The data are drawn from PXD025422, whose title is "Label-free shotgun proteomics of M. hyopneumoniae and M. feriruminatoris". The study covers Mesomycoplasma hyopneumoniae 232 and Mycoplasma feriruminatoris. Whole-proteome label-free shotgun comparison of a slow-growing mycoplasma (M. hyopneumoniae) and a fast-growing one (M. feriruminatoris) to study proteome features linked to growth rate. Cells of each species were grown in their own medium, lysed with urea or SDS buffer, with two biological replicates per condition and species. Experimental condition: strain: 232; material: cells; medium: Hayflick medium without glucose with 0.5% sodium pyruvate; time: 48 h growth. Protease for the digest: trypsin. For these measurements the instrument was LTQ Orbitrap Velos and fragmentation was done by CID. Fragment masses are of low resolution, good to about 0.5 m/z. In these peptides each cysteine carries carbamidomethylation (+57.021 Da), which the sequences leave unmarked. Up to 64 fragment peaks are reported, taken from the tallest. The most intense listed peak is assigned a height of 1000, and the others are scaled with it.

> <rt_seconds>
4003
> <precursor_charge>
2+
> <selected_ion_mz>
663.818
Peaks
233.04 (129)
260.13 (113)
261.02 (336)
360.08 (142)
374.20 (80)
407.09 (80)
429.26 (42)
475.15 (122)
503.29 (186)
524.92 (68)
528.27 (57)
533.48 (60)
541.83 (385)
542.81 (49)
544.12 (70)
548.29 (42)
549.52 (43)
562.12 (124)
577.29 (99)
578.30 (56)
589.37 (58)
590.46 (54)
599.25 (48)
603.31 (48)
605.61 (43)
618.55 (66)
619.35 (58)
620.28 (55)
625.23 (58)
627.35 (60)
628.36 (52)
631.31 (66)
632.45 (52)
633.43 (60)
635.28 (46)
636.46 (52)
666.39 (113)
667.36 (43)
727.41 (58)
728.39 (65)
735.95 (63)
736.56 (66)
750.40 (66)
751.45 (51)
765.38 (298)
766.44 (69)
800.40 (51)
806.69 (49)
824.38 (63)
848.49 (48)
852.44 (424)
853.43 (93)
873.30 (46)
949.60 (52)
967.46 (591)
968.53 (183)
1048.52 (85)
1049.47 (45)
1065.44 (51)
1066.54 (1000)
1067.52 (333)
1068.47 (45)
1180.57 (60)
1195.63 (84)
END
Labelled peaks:
* 260.13 = y2
* 374.20 = y3
* 503.29 = y4
* 666.39 = y5
* 765.38 = y6
* 852.44 = y7
* 967.46 = y8
* 1066.54 = y9
* 1195.63 = y10
* 261.02 = b2
* 360.08 = b3
* 475.15 = b4
* 562.12 = b5
* 824.38 = b7
* 1180.57 = b10
* 1048.52 = y9-H2O
* 544.12 = b5-H2O
* 233.04 = a2
* 667.36 = y5 isotope
* 766.44 = y6 isotope
* 853.43 = y7 isotope
* 968.53 = y8 isotope
* 1067.52 = y9 isotope
ID: MEVDSVYENLK, 0.99
Calculated mass: 1325.6173 Da
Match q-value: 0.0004
Source protein: RAP domain-containing protein (mhp067, Q601Y4)
Residues: 1-11
Protein's organism: Mesomycoplasma hyopneumoniae
Measured neutral mass: 1325.621 Da
Order not shown by the fragments: none